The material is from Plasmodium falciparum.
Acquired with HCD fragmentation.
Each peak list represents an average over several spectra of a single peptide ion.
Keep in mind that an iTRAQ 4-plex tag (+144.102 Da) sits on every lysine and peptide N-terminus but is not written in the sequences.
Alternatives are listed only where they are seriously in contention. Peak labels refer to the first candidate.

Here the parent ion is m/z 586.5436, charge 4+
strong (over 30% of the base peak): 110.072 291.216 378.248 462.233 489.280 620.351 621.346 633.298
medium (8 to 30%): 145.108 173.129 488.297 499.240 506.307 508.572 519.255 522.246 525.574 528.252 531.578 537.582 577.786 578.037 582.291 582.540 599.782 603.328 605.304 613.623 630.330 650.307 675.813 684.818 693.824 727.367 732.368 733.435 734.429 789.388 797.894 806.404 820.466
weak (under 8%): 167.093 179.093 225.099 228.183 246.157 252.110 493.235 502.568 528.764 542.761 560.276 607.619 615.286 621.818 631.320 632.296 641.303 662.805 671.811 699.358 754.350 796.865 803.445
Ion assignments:
291.216 → y1+
378.248 → y2+
506.307 → y3+
620.351 → y4+
733.435 → y5+
820.466 → y6+
630.330 → y10++
727.367 → y12++
806.404 → y14++
246.157 → b1+
462.233 → b3+
519.255 → b4+
633.298 → b5+
732.368 → b6+
789.388 → b7+
542.761 → b10++
599.782 → b11++
650.307 → b12++
693.824 → b13++
508.572 → b14+++
537.582 → b15+++
488.297 → y3-H2O+
489.280 → y3-NH3+
603.328 → y4-NH3+
803.445 → y6-NH3+
621.818 → y10-NH3++
797.894 → y14-NH3++
615.286 → b5-H2O+
641.303 → b12-H2O++
684.818 → b13-H2O++
796.865 → b15-H2O++
605.304 → a5+
582.291 → parent-NH3++++
225.099 → SH internal
252.110 → HN internal
110.072 → immonium H
145.108 → whole tag
582.540 → parent-NH3++++ M+1
621.346 → y4+ M+1
734.429 → y5+ M+1
Peptide candidates: {"TTDGNVGTGHNTSHSLNQSK": "99%"}
Calculated mass: 2342.1454 Da | Order not fixed by the main ion series: T2-D3, G9-H10